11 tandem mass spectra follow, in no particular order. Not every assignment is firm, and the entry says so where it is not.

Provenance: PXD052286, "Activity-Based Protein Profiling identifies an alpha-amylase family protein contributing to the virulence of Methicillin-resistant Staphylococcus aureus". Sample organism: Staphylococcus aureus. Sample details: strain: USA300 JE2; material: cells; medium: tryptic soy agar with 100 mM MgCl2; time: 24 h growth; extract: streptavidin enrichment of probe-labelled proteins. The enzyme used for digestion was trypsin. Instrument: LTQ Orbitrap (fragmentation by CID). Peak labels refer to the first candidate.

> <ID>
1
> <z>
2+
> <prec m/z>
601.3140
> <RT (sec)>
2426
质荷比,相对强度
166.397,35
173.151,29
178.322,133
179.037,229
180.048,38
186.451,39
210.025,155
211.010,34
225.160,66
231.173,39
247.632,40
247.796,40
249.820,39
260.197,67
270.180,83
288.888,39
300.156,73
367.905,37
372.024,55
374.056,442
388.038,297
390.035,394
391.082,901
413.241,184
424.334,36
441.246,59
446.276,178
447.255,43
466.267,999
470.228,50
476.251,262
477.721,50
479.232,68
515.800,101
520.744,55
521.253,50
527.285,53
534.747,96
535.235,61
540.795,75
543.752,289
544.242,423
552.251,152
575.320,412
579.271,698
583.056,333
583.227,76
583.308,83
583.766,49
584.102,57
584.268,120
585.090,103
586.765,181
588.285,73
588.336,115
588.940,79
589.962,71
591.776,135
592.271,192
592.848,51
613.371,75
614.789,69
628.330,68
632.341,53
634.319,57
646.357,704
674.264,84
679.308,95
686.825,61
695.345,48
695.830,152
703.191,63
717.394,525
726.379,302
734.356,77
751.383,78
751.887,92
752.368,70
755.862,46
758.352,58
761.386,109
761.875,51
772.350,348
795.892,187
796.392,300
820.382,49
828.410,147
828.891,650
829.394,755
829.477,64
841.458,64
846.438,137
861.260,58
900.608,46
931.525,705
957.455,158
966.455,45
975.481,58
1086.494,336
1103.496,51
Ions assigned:
476.25	y4
575.32	y5 +V
632.34	y6 +G
761.39	y7 +E
441.25	b5
726.38	b8 +EGV
Ranked matches:
  GGQVVEGVPVFN | 30%
  something unlisted | 70%

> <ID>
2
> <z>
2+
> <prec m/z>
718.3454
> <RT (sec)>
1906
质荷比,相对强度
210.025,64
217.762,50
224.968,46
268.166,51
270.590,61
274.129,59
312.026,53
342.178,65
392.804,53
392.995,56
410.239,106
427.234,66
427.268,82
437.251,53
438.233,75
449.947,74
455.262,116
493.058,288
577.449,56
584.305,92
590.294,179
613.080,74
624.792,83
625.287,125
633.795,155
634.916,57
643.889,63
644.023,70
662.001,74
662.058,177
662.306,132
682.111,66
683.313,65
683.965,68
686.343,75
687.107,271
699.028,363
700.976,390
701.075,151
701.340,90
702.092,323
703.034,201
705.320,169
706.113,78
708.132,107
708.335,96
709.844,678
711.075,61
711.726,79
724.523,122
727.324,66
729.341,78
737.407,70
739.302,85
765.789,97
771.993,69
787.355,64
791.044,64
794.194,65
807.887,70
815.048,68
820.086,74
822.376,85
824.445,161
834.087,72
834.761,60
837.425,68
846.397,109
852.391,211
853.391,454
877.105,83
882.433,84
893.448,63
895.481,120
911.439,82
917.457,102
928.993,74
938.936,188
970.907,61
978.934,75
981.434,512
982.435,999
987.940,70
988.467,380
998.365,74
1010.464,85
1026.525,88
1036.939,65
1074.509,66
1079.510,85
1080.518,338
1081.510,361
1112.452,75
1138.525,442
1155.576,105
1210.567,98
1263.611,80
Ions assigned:
427.23	y4
590.29	y5 +Y
705.32	y6 +D
852.39	y7 +F
981.43	y8 +E
455.26	b5
584.31	b6 +E
846.40	b8 +FD
437.25	b5-H2O
438.23	b5-NH3
427.27	a5
342.18	int. GQGV
Ranked matches:
  IGQGVEFDYATVH | 99%
Modifications: none
Mass error: -1.2 ppm
Intensity explained: 13%

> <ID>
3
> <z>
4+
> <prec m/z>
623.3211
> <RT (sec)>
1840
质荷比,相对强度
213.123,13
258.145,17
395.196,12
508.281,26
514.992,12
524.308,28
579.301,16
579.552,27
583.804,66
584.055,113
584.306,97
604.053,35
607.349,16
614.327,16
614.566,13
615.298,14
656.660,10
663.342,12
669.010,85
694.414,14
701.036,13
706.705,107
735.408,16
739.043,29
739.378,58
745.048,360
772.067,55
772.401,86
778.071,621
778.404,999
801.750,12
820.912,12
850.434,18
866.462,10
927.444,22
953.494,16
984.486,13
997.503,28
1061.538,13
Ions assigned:
524.31	y4
694.41	y6 +GL
866.46	y8 +GN[Deamidated]
953.49	y9 +S
669.01	y18 3+
706.71	y19 3+ +L
745.05	y20 3+ +D
778.07	y21 3+ +V
583.80	y21 4+
801.75	y22 3+ +A
258.15	b3 +SAV
927.44	b18 2+
584.06	y21 4+ 13C
584.31	y21 4+ 13C2
778.40	y21 3+ 13C
Ranked matches:
  SAVDLPIHLHTHDTSGN[Deamidated]GLLTYK | 85%
  something unlisted | 15%
Modifications: deamidation on N17
Mass error: +0.1 ppm
Intensity explained: 82%

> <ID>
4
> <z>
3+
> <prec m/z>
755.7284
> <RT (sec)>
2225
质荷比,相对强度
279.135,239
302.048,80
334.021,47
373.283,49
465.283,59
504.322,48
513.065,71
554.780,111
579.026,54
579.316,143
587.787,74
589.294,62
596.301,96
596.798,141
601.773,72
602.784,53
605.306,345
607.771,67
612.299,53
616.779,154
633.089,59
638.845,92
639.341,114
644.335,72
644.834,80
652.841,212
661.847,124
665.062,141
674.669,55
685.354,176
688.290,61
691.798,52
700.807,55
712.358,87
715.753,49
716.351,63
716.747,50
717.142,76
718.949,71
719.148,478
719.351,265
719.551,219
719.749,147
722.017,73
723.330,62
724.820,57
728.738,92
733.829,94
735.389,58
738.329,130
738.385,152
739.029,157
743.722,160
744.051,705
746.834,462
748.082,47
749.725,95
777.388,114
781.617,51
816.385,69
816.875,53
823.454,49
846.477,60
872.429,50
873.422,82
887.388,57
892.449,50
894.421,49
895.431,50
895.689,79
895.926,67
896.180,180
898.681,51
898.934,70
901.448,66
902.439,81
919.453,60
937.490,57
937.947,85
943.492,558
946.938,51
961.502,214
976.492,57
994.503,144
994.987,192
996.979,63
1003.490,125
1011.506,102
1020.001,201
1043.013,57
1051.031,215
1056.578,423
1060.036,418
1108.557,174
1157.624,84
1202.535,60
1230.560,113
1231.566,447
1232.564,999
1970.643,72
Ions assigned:
373.28	y3 +LIK
504.32	y4 +M
846.48	y7 +NDI
943.49	y8 +D[Dehydrated]
1056.58	y9 +L
1157.62	y10 +T
579.32	y10 2+
1020.00	y18 2+
465.28	b4
823.45	b7 +PNF
937.49	b8 +N
994.50	b9 +G
1108.56	b10 +N
554.78	b10 2+
605.31	b11 2+ +T
661.85	b12 2+ +L
1003.49	b18 2+
1060.04	b19 2+ +I
976.49	b9-H2O
596.30	b11-H2O 2+
596.80	b11-NH3 2+
652.84	b12-H2O 2+
816.39	b15-NH3 2+
872.43	b16-H2O 2+
937.95	b17-H2O 2+
994.99	b18-NH3 2+
1051.03	b19-H2O 2+
749.73	p-H2O 3+
Ranked matches:
  IITHPNFNGNTLD[Dehydrated]NDIMLIK | 80%
  IITHPNFNGNTLDND[Dehydrated]IMLIK | 5%
  something unlisted | 15%
The peaks do not settle the modification site.

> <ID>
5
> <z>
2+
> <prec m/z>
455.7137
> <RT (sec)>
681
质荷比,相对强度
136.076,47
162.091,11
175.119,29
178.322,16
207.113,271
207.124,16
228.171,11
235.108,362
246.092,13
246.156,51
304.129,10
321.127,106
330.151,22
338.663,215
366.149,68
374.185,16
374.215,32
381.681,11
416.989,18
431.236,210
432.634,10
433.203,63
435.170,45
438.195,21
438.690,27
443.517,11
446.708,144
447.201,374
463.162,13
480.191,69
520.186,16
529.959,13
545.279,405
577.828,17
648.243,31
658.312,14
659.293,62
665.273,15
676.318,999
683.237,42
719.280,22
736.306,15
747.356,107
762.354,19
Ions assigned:
175.12	y1 +R
246.16	y2 +A
374.22	y3 +Q
431.24	y4 +G
545.28	y5 +N
676.32	y6 +M
338.66	y6 2+
747.36	y7 +A
374.19	y7 2+
235.11	b2 +YA
366.15	b3 +M
480.19	b4 +N
665.27	b6 +GQ
736.31	b7 +A
659.29	y6-NH3
330.15	y6-NH3 2+
463.16	b4-NH3
520.19	b5-NH3
648.24	b6-NH3
719.28	b7-NH3
207.11	a2
446.71	p-H2O 2+
447.20	p-NH3 2+
246.09	int. MN
136.08	Imm-Y
Ranked matches:
  YAMNGQAR | 99%
Modifications: none
Mass error: +0.2 ppm
Intensity explained: 88%

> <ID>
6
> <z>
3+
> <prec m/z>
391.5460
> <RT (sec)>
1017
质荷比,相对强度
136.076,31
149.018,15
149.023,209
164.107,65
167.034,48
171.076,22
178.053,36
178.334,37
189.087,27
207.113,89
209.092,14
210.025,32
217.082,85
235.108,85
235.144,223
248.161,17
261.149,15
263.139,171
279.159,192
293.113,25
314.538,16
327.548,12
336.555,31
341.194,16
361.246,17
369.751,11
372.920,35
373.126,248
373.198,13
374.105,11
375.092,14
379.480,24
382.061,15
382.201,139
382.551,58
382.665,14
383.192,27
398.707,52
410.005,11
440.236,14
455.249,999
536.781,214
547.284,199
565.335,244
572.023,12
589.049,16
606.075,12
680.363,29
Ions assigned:
440.24	y3 +HQR
341.19	y5 2+ +QI
398.71	y6 2+ +D
455.25	y7 2+ +L
536.78	y8 2+ +Y
263.14	b2 +VY
235.14	a2
136.08	Imm-Y
Ranked matches:
  VYLDQIHQR isolated at M+1 | 95%
Modifications: none
Intensity explained: 44%

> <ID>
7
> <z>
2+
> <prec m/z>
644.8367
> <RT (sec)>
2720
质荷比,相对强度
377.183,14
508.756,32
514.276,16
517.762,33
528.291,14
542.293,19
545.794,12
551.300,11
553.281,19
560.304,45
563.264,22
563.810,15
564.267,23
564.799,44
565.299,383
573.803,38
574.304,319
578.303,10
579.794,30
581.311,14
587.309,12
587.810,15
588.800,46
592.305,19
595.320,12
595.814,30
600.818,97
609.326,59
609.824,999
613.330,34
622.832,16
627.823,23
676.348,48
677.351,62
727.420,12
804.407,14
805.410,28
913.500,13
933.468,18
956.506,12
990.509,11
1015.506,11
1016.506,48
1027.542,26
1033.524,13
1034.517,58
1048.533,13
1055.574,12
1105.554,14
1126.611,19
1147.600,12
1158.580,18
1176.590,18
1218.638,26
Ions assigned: nothing assigned
Ranked matches: unidentified

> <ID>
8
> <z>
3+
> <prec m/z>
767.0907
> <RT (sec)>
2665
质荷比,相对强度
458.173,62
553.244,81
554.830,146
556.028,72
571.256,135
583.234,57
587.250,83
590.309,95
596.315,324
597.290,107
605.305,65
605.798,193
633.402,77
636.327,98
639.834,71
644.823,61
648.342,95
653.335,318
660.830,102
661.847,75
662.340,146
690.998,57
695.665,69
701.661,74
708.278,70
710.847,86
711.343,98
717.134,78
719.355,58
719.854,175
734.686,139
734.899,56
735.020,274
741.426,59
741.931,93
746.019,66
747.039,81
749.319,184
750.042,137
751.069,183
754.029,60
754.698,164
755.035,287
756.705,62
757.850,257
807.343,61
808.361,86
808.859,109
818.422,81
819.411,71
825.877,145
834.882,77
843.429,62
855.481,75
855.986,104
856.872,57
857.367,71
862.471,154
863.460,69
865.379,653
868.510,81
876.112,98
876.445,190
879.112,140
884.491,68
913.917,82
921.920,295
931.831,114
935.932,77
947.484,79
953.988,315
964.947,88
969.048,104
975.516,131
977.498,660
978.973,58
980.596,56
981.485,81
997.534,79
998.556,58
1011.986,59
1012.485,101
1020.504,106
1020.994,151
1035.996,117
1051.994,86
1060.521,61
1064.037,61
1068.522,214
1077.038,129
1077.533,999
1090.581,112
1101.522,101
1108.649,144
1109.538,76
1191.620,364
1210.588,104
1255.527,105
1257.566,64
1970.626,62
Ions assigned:
590.31	y6
818.42	y8 +DI
981.49	y9 +Y
1191.62	y11 +PL
596.32	y11 2+
980.60	b9
1108.65	b10 +Q
554.83	b10 2+
741.43	b13 2+ +PLY
855.48	b15 2+ +DI
969.05	b18 2+ +GAV
1077.53	y10-NH3
741.93	b13 2+ 13C
855.99	b15 2+ 13C
Ranked matches:
  VRPQLSSVIQPLYDIGAVGMR | 80%
  something unlisted | 20%

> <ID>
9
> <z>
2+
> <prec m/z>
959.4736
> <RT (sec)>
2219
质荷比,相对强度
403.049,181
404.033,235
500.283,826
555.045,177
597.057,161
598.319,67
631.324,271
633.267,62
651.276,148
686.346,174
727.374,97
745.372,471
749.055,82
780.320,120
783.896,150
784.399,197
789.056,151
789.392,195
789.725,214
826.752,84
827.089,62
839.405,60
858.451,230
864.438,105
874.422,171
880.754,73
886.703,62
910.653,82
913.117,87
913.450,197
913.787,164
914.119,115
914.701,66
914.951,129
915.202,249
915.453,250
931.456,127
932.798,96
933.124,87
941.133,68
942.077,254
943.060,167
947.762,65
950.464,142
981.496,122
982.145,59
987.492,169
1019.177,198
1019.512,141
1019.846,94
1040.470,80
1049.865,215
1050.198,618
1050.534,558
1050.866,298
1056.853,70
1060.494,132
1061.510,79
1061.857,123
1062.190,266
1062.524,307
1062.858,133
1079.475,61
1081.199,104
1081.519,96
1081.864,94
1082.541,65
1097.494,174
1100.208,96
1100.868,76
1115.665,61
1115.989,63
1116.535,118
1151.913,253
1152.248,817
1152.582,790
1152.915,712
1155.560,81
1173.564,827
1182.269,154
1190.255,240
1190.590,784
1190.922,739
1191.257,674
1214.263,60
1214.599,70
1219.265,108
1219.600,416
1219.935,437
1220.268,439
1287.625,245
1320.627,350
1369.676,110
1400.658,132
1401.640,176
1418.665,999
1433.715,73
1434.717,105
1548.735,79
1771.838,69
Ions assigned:
500.28	y4
631.32	y5 +M
745.37	y6 +N
858.45	y7 +I
987.49	y8 +E
1116.54	y9 +E
1320.63	y11 +FG
1433.72	y12 +L
1548.74	y13 +D
874.42	y16 2+ +AGA
598.32	b7
931.46	b10 +FGE
1060.49	b11 +E
1287.63	b13 +IN
1418.67	b14 +M
1771.84	b17 +PQQ
727.37	b8-H2O
784.40	b9-H2O
913.45	b10-H2O
1155.56	b12-H2O
1400.66	b14-H2O
1401.64	b14-NH3
950.46	p-H2O 2+
1434.72	y12 13C
Ranked matches:
  VAAGADLFGEEINMPQQK | 99%
Modifications: none
Mass error: +1.3 ppm
Intensity explained: 25%

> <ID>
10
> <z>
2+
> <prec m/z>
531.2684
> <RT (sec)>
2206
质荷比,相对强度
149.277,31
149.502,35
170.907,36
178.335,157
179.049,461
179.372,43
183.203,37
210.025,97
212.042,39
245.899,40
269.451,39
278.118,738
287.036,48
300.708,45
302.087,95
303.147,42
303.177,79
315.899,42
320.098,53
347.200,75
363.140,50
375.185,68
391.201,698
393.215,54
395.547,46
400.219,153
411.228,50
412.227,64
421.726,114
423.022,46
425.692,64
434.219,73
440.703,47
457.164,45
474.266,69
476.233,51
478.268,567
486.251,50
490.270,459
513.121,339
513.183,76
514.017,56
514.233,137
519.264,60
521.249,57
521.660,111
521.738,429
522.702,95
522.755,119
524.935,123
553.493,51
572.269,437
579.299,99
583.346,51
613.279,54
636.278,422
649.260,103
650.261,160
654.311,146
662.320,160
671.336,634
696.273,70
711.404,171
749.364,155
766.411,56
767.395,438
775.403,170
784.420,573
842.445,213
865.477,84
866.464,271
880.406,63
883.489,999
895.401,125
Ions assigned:
179.05	y1 +C[Carbamidomethyl]
278.12	y2 +V
391.20	y3 +I
490.27	y4 +V
662.32	y6 +GD
775.40	y7 +I
400.22	b4
572.27	b6 +GD
671.34	b7 +V
784.42	b8 +I
883.49	b9 +V
654.31	b7-NH3
766.41	b8-H2O
767.40	b8-NH3
865.48	b9-H2O
866.46	b9-NH3
522.76	p-NH3 2+
Ranked matches:
  TANIGDVIVC[Carbamidomethyl] | 99%
Modifications: carbamidomethylation on C10
Mass error: -0.0 ppm
Intensity explained: 54%

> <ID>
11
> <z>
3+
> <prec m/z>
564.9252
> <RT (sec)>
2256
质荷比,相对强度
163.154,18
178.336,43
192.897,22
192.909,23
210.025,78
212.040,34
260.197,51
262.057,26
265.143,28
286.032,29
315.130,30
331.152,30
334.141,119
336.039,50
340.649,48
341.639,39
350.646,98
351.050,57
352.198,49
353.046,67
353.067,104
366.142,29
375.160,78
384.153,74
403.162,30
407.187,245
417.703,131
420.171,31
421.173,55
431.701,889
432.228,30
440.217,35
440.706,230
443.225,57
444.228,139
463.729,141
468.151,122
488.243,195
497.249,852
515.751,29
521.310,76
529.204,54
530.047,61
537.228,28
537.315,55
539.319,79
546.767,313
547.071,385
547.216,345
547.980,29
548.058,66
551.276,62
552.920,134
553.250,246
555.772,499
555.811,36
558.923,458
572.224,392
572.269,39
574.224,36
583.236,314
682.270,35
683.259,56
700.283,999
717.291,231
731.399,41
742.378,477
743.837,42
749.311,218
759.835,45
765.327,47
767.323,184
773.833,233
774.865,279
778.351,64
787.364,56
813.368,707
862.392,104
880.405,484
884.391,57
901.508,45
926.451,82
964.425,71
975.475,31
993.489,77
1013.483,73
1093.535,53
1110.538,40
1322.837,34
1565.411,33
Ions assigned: nothing assigned
Ranked matches: unidentified